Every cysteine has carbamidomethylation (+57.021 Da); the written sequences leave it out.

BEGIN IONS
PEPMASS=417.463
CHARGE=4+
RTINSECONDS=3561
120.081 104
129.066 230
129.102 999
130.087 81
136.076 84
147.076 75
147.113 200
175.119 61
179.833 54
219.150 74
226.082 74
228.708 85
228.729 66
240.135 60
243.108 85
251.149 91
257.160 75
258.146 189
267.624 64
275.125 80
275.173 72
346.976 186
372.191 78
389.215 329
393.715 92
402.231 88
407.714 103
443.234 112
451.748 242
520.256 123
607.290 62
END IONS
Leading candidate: KVDTHIHAASSMNQK, probability 0.90
Mods: none | Molecular formula: C69H115N23O23S | Monoisotopic mass: 1665.8257 Da | Bonds covered: 6 of 14 | Source protein: AMP deaminase (ampd-1, A0A2C9C377) | Protein positions: 499-513 | Neutral mass: 1665.823 Da | Order not fixed by the main ion series: K1-A8, A9-S10
Ion assignments:
* 129.10 = y1-H2O
* 130.09 = y1-NH3
* 147.11 = y1
* 257.16 = y2-H2O
* 258.15 = y2-NH3
* 275.17 = y2
* 372.19 = y3-NH3
* 389.22 = y3
* 407.71 = b7-NH3++
* 443.23 = b8-NH3++
* 451.75 = b8++
* 520.26 = y4
* 607.29 = y5

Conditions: Source organism: Caenorhabditis elegans. Digestion was done with trypsin. The instrument was Q Exactive HF, and the fragmentation method was HCD.